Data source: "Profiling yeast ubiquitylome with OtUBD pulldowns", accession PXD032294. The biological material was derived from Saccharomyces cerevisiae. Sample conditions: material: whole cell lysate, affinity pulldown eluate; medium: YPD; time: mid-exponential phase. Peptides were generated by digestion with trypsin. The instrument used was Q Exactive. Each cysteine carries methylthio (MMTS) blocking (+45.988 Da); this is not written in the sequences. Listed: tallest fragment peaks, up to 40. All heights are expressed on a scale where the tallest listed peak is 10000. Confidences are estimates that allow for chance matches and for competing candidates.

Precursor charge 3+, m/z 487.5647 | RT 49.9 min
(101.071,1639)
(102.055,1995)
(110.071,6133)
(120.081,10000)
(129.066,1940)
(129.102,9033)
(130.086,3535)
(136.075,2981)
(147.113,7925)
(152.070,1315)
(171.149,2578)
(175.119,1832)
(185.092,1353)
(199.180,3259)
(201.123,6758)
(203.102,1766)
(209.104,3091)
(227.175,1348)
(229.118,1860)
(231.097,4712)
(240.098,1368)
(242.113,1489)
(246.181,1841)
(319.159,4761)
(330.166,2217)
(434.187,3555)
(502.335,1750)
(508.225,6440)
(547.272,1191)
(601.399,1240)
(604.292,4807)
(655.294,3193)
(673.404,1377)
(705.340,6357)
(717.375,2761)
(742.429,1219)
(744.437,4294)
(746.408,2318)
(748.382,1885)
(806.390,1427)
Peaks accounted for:
| m/z | ion |
|---|---|
| 147.113 | y1 |
| 319.159 | y3 |
| 434.187 | y4 |
| 547.272 | y5 |
| 604.292 | y6 |
| 705.340 | y7 |
| 806.390 | y8 |
| 209.104 | b2 |
| 508.225 | b5 |
| 655.294 | b6 |
| 129.102 | y1-H2O |
| 130.086 | y1-NH3 |
| 185.092 | int(TT-H2O) |
| 201.123 | int(ID-CO) |
| 203.102 | int(TT) |
| 229.118 | int(ID) |
| 101.071 | immonium Q |
| 110.071 | immonium H |
| 120.081 | immonium F |
Putative peptide: HAQGNFTTGIDGDK
Probability: 0.99
Formula: C61H93N19O23
Theoretical neutral mass: 1459.6692 Da
Share of listed intensity explained: 65%
Backbone bonds with an ion: 9 of 13
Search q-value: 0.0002
Protein match: T-complex protein 1 subunit gamma (CCT3, P39077)
Location: 475-488
Measured neutral mass: 1459.672 Da